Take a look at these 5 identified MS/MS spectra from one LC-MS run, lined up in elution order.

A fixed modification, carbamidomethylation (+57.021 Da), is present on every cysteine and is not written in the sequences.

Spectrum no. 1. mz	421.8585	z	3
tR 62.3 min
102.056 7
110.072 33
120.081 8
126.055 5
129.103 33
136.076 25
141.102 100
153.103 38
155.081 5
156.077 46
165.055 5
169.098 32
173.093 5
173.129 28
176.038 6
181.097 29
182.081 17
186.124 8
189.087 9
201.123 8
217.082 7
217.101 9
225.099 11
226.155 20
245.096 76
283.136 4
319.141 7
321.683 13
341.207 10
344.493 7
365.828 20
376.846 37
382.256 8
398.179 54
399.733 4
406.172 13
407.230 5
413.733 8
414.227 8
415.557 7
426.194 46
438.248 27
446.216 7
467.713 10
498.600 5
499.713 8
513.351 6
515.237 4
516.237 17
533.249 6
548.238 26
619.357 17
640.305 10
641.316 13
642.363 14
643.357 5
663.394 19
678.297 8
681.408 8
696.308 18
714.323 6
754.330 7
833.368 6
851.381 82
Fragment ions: y1 +H 156.077; y2 +Y 319.141; y3 +S 406.172; y7 754.330; y8 +P 851.381; y8 2+ 426.194; y9 2+ +M(+15.99) 499.713; y10 2+ +P 548.238; y10 3+ 365.828; y11 3+ +P 398.179; b2 +AP 169.098; y8-H2O 833.368; y9-CH4SO 2+ 467.713; y10-CH4SO 2+ 516.237; a2 141.102; internal PGGPH 446.216; internal PGGPHS 533.249; Imm-H 110.072; Imm-Y 136.076
Possible peptides:
  APPM(+15.99)PGGPHSYH [0.99]
Chemical formula: C56H78N16O16S
Backbone bonds with an ion: 8 of 11
Order taken from the database: G6-H9

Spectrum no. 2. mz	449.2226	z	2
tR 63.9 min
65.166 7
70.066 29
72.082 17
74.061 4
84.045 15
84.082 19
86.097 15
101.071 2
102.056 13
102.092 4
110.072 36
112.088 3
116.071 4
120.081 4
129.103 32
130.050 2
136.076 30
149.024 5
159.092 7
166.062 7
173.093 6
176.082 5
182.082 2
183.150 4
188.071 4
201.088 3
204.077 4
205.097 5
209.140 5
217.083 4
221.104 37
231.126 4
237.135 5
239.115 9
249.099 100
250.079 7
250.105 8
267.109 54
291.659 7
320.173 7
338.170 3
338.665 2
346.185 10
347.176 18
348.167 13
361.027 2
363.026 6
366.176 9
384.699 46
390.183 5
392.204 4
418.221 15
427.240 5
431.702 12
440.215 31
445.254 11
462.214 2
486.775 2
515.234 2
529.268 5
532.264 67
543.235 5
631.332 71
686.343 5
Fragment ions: y1 +W 205.097; y3 +GR 418.221; y4 +N 532.264; y5 +V 631.332; y6 2+ +H 384.699; b2 +EH 267.109; b3 +V 366.176; b6 2+ +NGR 347.176; y4-NH3 515.234; b2-H2O 249.099; b3-H2O 348.167; b4-H2O 462.214; b6-H2O 2+ 338.170; b6-NH3 2+ 338.665; a1 102.056; a2 239.115; precursor-H2O 2+ 440.215; internal HV-CO 209.140; internal HV 237.135; internal VNGR 427.240; Imm-V 72.082; Imm-E-H2O 84.045; Imm-H 110.072; Imm-R-NH3 112.088; Imm-W 159.092
Possible peptides:
  EHVNGRW [0.90]
Chemical formula: C39H56N14O11
Backbone bonds with an ion: 5 of 6
Order taken from the database: G5-R6

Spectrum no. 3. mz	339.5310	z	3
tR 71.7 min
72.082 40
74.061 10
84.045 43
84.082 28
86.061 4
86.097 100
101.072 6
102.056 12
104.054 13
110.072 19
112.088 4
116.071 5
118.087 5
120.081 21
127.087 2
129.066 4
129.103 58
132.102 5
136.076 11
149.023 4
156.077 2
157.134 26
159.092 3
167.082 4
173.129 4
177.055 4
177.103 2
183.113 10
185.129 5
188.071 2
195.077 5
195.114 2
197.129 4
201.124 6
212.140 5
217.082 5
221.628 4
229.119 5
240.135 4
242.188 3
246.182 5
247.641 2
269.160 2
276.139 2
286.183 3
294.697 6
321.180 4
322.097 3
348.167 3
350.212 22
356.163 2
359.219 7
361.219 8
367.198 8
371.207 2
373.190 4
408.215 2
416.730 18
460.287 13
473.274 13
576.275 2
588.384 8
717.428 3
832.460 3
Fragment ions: y1 +V 118.087; y3 +RS 361.219; y4 +V 460.287; y5 +K 588.384; y5 2+ 294.697; y6 +Q(+0.98) 717.428; y6 2+ 359.219; y7 +D 832.460; y7 2+ 416.730; y8 2+ +L 473.274; b2 +AL 185.129; y5-NH3 2+ 286.183; y6-H2O 2+ 350.212; y7-NH3 2+ 408.215; a2 157.134; internal LD-CO 201.124; internal LD 229.119; Imm-V 72.082; Imm-K-NH3 84.082; Imm-L/I 86.097; Imm-R-NH3 112.088
Possible peptides:
  ALDQ(+0.98)KVRSV [0.99]
Chemical formula: C43H77N13O15
Backbone bonds with an ion: 7 of 8
Order taken from the database: R7-S8

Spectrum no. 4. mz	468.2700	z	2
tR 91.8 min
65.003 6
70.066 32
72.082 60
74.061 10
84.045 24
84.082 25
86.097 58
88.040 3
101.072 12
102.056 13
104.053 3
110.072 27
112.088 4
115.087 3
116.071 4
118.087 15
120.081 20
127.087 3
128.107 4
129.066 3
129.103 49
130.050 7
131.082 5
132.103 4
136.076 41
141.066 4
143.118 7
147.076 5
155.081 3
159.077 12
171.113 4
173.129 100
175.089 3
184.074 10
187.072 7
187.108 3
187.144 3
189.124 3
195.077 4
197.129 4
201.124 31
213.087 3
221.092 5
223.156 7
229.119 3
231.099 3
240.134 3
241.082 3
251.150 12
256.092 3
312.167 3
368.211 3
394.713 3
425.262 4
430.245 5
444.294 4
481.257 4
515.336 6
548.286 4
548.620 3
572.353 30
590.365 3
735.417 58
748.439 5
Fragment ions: y1 +V 118.087; y2 +A 189.124; y4 +VR 444.294; y5 +A 515.336; y6 +G 572.353; y7 +Y 735.417; y7 2+ 368.211; b2 +TV 201.124; y2-H2O 171.113; a1 74.061; a2 173.129; internal GA-CO 101.072; internal GA 129.066; internal YG 221.092; Imm-V 72.082; Imm-R-NH3 112.088; Imm-Y 136.076
Possible peptides:
  TVYGAVRAV [0.99]
Chemical formula: C42H70N12O12
Backbone bonds with an ion: 6 of 8
Order taken from the database: T1-V2, V6-R7

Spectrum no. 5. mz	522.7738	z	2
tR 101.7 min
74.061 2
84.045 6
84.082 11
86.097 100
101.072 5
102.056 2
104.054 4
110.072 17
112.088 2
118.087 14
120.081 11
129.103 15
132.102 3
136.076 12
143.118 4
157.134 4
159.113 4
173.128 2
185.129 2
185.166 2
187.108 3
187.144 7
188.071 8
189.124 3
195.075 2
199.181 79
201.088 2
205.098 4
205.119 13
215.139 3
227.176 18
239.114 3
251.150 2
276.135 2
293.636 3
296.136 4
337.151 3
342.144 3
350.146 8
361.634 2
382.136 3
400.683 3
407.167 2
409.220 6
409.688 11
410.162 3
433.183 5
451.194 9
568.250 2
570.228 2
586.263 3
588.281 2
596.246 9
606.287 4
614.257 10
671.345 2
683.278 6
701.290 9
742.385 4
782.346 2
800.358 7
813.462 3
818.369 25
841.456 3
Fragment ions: y1 +V 118.087; y2 +S 205.119; y5 +HTY 606.287; y7 +PD 818.369; y7 2+ 409.688; b2 +LL 227.176; y2-H2O 187.108; y5-H2O 588.281; y7-H2O 800.358; y7-H2O 2+ 400.683; a2 199.181; internal HT 239.114; internal PDH 350.146; internal PDHT 451.194; internal PDHTY 614.257; internal PDHTYS 701.290; Imm-T 74.061; Imm-L/I 86.097; Imm-H 110.072; Imm-Y 136.076
Possible peptides:
  LLPDHTYSV [0.98]
Chemical formula: C48H73N11O15
Backbone bonds with an ion: 4 of 8
Order taken from the database: P3-D4, H5-Y7

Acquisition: The sample material stems from Homo sapiens. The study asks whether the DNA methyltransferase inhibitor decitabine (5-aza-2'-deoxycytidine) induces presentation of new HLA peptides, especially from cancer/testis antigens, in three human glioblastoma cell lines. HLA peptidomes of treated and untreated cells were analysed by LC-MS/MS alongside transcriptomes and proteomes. The sample: material: glioblastoma cell line cells. The technique used to fragment the peptides was HCD.